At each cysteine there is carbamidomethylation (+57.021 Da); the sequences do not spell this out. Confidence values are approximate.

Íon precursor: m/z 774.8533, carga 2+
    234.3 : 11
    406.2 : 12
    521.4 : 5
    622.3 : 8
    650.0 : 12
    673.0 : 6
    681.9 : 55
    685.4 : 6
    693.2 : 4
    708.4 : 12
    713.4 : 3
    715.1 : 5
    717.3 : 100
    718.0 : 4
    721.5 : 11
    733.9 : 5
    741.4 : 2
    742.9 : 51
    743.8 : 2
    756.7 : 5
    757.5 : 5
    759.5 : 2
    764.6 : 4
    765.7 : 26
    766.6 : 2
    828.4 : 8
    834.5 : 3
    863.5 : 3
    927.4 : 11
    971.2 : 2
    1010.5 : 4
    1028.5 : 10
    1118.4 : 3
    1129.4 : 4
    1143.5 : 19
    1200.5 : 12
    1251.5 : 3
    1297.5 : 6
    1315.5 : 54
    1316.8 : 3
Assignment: DAPM(ox)FHIVTN(deam)GN(deam)SK (confidence 0.98)
Modified residues: oxidation on M4, deamidation on N10 and deamidation on N12
Intensity explained: 75%
Backbone bonds with an ion: 10 of 13
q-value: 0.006
Neutral mass: 1547.692 Da
Marked peaks:
m/z 234.3: y2
m/z 406.2: y4
m/z 521.4: y5
m/z 622.3: y6
m/z 673.0: y12-H2O 2+
m/z 681.9: y12 2+
m/z 708.4: y13-H2O 2+
m/z 717.3: y13 2+
m/z 721.5: y7
m/z 765.7: parent-H2O 2+
m/z 828.4: b7
m/z 834.5: y8
m/z 927.4: b8
m/z 1010.5: b9-H2O
m/z 1028.5: b9
m/z 1118.4: y10
m/z 1143.5: b10
m/z 1200.5: b11
m/z 1297.5: b12-H2O
m/z 1315.5: b12

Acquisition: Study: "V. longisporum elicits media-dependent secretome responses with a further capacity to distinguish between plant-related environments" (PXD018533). Taxonomy: Verticillium longisporum. The sample: strain: Vl43; material: culture supernatant (exoproteome); medium: simulated xylem medium; time: 4 days in test medium after 4 days pre-culture. Peptides were produced with trypsin as the protease. Acquisition details: instrument LTQ Orbitrap Velos, fragmentation CID. MS2 resolution: low (0.5 m/z tolerance).